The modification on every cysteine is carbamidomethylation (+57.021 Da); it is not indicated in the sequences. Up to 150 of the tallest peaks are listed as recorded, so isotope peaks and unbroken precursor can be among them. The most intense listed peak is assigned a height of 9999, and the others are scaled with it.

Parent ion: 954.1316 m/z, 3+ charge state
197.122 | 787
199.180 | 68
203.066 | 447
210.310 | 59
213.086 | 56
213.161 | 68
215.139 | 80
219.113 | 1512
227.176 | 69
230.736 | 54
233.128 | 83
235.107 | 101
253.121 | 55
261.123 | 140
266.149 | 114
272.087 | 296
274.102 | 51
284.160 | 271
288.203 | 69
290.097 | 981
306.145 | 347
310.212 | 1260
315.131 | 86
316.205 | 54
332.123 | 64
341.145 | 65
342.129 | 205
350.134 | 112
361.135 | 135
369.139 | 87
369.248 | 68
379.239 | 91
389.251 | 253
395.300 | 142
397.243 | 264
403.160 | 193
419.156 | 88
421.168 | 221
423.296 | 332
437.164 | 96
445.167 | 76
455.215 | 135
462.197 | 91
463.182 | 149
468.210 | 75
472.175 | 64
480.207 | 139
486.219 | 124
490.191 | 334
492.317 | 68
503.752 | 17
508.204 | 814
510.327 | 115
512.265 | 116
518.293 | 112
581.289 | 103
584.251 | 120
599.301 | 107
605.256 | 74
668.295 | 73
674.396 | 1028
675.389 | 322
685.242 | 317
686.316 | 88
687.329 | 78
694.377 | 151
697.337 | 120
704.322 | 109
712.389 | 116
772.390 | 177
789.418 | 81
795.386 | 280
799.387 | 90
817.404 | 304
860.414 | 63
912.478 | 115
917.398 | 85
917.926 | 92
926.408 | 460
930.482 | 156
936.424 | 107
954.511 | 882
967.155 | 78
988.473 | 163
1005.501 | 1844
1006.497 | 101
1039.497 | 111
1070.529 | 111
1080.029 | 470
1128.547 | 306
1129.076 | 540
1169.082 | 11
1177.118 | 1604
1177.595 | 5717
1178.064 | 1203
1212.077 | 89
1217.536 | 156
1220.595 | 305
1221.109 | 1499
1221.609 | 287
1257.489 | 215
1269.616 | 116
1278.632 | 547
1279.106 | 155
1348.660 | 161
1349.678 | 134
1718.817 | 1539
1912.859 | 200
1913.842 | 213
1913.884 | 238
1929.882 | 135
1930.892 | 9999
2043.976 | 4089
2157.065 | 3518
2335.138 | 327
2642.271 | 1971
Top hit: AFSDSPVLLPDELEINDSEDRETIR
Match confidence: very high, 99%
PTMs: none
Precursor error: -1.6 ppm
Bond coverage: 16 of 24
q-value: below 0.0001
From protein: HTH myb-type domain-containing protein (SMACR_08867, A0A8S8ZAA7)
Precursor neutral mass: 2859.373 Da
Order not fixed by the main ion series: A1-F2, P10-D11, L13-D17, S18-E19, I24-R25
Labelled peaks:
199.18,internal LL-CO
203.07,internal SD
213.09,internal PD
213.16,internal VL
215.14,internal TI
219.11,b2
227.18,internal LL
235.11,internal FS
266.15,internal SPV-H2O
272.09,internal SDS-H2O
284.16,internal SPV
288.20,y2
290.10,internal SDS
306.15,b3
310.21,internal PVL
332.12,internal FSD-H2O
342.13,internal PDE
350.13,internal FSD
389.25,y3
397.24,internal SPVL
403.16,b4-H2O
421.17,b4
423.30,internal PVLL
437.16,internal FSDS
455.22,internal LPDE
480.21,a5
490.19,b5-H2O
508.20,b5
518.29,y4
605.26,b6
674.40,y5
686.32,b7-H2O
697.34,internal PDELEI
704.32,b7
772.39,y6-NH3
789.42,y6
795.39,y13²⁺
799.39,b8-H2O
817.40,b8
912.48,b9-H2O
930.48,b9
988.47,y8-NH3
1005.50,y8
1006.50,y8 M+1
1070.53,y18-NH3²⁺
1177.12,y20²⁺
1212.08,y21-NH3²⁺
1217.54,y10-NH3
1220.60,y21²⁺
1269.62,y22-NH3²⁺
1718.82,y14
1912.86,y16-H2O
1930.89,y16
2043.98,y17
2157.07,y18
2335.14,y20-H2O
2642.27,y23

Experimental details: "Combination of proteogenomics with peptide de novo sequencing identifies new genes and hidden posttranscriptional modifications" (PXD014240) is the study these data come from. This sample is of Sordaria macrospora origin. Sample conditions: strain: R19027 (wild type); genotype: wild type; genome: PRJNA391581; material: mycelium; time: 7 days; medium: BMM liquid medium; method: trypsin digestion, pH 8. The digest was prepared with trypsin.